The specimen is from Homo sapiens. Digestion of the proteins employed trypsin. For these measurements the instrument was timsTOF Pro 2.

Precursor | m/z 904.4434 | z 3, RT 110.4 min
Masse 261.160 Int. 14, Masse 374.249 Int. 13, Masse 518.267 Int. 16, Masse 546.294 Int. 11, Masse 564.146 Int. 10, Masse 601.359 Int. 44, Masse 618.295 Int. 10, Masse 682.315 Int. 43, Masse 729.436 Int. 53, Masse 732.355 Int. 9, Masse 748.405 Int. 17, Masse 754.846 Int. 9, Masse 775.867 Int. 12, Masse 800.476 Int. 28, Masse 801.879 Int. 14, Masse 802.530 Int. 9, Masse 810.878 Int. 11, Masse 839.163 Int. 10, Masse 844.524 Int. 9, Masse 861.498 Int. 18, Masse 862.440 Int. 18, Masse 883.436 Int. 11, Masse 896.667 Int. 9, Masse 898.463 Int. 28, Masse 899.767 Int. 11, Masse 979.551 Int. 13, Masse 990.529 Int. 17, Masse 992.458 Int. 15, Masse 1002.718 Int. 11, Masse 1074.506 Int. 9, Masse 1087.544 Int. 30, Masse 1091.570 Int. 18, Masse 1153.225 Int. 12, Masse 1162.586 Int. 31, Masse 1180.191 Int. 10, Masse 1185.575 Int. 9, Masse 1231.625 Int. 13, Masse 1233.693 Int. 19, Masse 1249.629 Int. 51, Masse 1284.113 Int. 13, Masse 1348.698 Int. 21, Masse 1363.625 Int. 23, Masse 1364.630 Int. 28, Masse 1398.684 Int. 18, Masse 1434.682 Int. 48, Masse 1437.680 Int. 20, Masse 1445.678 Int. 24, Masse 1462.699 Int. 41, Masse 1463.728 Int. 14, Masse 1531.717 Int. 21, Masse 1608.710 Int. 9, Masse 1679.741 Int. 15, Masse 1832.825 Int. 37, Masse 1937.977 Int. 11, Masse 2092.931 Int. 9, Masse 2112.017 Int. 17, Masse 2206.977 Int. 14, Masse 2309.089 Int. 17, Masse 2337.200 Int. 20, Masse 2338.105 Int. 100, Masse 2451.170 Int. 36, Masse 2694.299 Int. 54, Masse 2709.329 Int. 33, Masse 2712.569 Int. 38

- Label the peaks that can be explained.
  261.160 [y2], 601.359 [y5], 748.405 [y6], 861.498 [y7], 990.529 [y8], 1091.570 [y9], 546.294 [y9 2+], 1162.586 [y10], 1249.629 [y11], 1348.698 [y12], 729.436 [b6], 800.476 [b7], 1087.544 [b10], 1363.625 [b12], 682.315 [b12 2+], 1462.699 [b13], 810.878 [b15 2+], 2338.105 [b21], 2451.170 [b22], 1231.625 [y11-H2O], 1445.678 [b13-NH3], 1531.717 [b14-H2O], 801.879 [b15-H2O 2+], 1832.825 [b17-H2O], 2092.931 [b19-H2O], 2206.977 [b20-H2O], 898.463 [prec-H2O 3+], 1364.630 [b12 isotope]

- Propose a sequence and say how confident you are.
  #1 RLFAQLAGDDM[+15.9949]EVSATELM[+15.9949]NILNK (0.99)

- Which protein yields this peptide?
  Calpain small subunit 1 (CAPNS1, P04632), residues 103 to 126.